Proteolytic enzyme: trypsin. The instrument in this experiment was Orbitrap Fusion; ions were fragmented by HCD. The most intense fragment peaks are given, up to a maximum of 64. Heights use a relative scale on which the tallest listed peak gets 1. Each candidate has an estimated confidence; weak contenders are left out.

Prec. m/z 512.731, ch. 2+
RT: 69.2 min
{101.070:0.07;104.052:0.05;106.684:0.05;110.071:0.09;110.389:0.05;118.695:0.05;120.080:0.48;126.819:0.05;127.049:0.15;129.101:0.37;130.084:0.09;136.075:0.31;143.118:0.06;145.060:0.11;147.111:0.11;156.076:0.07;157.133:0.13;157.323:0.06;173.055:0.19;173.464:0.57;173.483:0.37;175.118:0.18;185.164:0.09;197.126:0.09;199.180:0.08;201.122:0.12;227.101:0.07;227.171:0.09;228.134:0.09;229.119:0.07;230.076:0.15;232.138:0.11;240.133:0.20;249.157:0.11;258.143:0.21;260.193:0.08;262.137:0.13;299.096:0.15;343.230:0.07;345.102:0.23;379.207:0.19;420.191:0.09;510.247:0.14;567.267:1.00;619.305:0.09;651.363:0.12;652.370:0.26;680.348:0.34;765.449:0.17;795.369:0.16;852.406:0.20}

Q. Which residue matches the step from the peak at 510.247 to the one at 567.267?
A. Delta = 57.020; match: glycine (G) (residue mass 57.021).

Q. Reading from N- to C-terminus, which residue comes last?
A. R, that is, arginine.

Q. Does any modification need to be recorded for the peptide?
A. Yes, record deamidation on N1.

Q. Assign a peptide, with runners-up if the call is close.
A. N[Deamidated]GGDLGMFGR
Confidence: 98%

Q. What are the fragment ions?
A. 104.052 is imm. M, 120.080 is imm. F, 145.060 is a2, 173.055 is b2, 175.118 is y1, 230.076 is b3, 232.138 is y2, 345.102 is b4, 379.207 is y3, 510.247 is y4, 567.267 is y5, 680.348 is y6, 795.369 is y7, 852.406 is y8

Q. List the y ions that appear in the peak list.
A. y1, y2, y3, y4, y5, y6, y7 and y8.

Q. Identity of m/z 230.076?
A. m/z 230.076 corresponds to b3, i.e. the first 3 residues (NGG), charge 1+.